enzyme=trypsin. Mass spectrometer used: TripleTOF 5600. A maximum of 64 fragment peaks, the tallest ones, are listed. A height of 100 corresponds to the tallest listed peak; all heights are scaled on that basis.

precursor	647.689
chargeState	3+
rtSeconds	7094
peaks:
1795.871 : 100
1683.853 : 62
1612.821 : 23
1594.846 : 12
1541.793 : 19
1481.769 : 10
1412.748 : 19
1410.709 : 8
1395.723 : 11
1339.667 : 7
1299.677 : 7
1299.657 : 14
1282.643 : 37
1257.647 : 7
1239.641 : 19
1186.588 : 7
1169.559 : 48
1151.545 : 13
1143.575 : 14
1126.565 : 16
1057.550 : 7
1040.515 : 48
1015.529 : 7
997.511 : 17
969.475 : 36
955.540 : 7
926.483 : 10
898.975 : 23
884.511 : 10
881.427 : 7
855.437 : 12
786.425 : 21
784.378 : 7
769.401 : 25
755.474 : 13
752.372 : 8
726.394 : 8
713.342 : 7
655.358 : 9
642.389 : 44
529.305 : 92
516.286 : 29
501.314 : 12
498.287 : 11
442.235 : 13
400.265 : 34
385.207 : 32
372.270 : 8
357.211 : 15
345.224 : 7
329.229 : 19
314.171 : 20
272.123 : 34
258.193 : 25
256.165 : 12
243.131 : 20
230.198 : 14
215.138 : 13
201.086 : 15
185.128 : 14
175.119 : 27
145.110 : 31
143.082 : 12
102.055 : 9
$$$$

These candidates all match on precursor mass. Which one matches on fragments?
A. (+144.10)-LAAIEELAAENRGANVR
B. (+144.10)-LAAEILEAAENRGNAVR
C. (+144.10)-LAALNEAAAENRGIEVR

Selected: B, (+144.10)-LAAEILEAAENRGNAVR. Match counts for b and y ions: 14 for A, 19 for B and 7 for C.

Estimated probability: 99%
Interpreted peaks:
ion	m/z
y1	175.119
y3	345.224
y5	516.286
y7	786.425
y10	1057.550
y11	1186.588
y12	1299.677
y13	1412.748
y14	1541.793
y15	1612.821
y16	1683.853
b1	258.193
b2	329.229
b3	400.265
b4	529.305
b5	642.389
b6	755.474
b7	884.511
b8	955.540
y4-17	442.235
y6-17	655.358
y7-17	769.401
y7-17^2+	385.207
y9-17	969.475
y10-17	1040.515
y11-17	1169.559
y12-17	1282.643
y13-17	1395.723
y15-18	1594.846
a1	230.198
a3	372.270
a4	501.314
int AA	143.082
int AE	201.086
int EI-28	215.138
int EI	243.131
int AAE	272.123
int AEI	314.171
immonium E	102.055
intact tag	145.110